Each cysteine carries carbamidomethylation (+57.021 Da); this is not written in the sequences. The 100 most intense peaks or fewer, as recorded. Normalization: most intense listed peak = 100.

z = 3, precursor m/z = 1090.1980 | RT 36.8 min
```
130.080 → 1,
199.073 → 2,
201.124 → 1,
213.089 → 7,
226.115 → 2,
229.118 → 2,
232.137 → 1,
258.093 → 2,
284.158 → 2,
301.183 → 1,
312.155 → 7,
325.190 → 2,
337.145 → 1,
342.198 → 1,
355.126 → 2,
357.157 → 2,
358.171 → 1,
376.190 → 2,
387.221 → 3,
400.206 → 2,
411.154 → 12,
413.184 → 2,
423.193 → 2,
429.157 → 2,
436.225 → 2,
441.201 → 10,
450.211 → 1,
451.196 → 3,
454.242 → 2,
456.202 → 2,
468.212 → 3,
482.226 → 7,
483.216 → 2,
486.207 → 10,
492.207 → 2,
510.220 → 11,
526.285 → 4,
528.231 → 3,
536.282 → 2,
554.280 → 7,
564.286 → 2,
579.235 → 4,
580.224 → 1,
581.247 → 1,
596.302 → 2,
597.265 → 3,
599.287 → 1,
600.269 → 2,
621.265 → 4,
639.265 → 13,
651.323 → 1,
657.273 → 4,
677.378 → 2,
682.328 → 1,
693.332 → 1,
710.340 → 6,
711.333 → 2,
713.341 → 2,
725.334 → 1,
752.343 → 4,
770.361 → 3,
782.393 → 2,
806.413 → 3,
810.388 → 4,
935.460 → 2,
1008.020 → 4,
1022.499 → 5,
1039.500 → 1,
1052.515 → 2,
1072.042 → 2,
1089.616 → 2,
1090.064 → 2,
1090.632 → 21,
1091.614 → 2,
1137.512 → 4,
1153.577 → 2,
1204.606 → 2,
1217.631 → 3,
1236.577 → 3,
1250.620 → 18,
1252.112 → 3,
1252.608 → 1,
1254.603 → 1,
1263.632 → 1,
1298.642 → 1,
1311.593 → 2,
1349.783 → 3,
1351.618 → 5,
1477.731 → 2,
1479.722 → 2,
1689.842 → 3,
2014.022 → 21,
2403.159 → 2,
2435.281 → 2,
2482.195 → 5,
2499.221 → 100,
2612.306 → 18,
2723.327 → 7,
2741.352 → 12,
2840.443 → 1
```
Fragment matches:
  2499.221 y22
  2014.022 y18
  2612.306 y23
  639.265 b6-H2O
  411.154 b4-H2O
  2741.352 y24
  510.220 b5-H2O
  441.201 internal-PDVE
  554.280 internal-PDVEL
  312.155 internal-PDV
  2723.327 y24-H2O
  213.089 internal-PD
  1351.618 y12
  2482.195 y22-NH3
  1022.499 y9
  752.343 b7-H2O
  1137.512 y10
  657.273 b6
  770.361 b7
  1689.842 y15
  528.231 b5
  1236.577 y11
  806.413 y7
  564.286 y5
  199.073 b2-H2O
  436.225 y4
  357.157 internal-PCV
  1479.722 y13
  229.118 internal-VE
  325.190 internal-PQV
  429.157 b4
  677.378 y6
  1072.042 y19++
  258.093 internal-PC
  935.460 y8
  201.124 internal-VE-CO
  2840.443 y25
  232.137 y2
Rank 1: [Acetyl]-SSPDVELPCVEPQVPIKDVDSEEIQGFGR
Posterior probability: 99%
Lower-ranked matches: none
PTMs: acetylation on the N-terminus; Cleavages seen: 18 of 28; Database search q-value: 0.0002; Neutral mass: 3267.572 Da; Order not fixed by the main ion series: S1-D4, P8-V10, P12-V14, P15-I16, G26-F27, G28-R29

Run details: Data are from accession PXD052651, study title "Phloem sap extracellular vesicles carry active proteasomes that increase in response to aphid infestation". The sample under study is from Cucumis melo var. momordica. Enzymatic digestion was performed using trypsin. Spectra were acquired on TripleTOF 5600.